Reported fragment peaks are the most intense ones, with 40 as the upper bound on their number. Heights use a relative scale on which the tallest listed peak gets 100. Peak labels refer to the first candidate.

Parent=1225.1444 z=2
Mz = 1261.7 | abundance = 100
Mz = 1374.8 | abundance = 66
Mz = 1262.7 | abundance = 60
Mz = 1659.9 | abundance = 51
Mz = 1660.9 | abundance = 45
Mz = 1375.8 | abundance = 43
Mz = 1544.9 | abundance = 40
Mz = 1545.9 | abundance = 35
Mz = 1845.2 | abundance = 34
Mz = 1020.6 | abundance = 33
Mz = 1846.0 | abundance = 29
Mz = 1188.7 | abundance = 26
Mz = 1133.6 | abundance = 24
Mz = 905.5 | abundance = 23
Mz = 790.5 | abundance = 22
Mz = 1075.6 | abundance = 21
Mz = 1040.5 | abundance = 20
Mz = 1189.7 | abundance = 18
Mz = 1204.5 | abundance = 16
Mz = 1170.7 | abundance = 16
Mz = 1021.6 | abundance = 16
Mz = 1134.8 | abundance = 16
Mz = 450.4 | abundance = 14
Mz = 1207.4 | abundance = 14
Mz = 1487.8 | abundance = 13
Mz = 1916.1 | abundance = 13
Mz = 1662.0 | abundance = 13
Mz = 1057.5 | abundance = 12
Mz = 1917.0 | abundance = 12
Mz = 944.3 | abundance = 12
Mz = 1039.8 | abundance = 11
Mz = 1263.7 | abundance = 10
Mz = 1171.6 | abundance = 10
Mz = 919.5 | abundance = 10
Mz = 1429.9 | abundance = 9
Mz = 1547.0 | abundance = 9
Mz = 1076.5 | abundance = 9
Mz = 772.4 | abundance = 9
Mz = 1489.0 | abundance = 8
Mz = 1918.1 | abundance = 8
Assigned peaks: y4 (450.4) | b8-H2O or y7-H2O (772.4) | b8 or y7 (790.5) | b9 (905.5) | y8 (919.5) | y9 (1020.6) | y9 M+1 (1021.6) | b11-H2O (1057.5) | b11 (1075.6) | b11 M+1 (1076.5) | y10 (1133.6) | y10 M+1 (1134.8) | b12-H2O (1170.7) | b12-H2O M+1 (1171.6) | b12 (1188.7) | b12 M+1 (1189.7) | y11 (1204.5) | y12 (1261.7) | y12 M+1 (1262.7) | y13 (1374.8) | y13 M+1 (1375.8) | b15 (1429.9) | y14 (1487.8) | y14 M+1 (1489.0) | y15 (1544.9) | y15 M+1 (1545.9) | y16 (1659.9) | y16 M+1 (1660.9) | y18 (1845.2) | y18 M+1 (1846.0) | y19 (1916.1) | y19 M+1 (1917.0)
Candidate peptides: {"IGTVYAGQN(deam)GIIGALTENLIDTSK": "98%"}
Modified residues: deamidation on N9; Formula: C107H177N27O38; Calculated mass: 2448.2748 Da; Share of listed intensity explained: 90%; Backbone bonds with an ion: 12 of 23

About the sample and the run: Species listed for the study: Bathymodiolus thermophilus and Bathymodiolus azoricus. Conditions of this sample: material: gill tissue. Digestion was done with trypsin. Expect fragment mass errors of up to 0.5 m/z.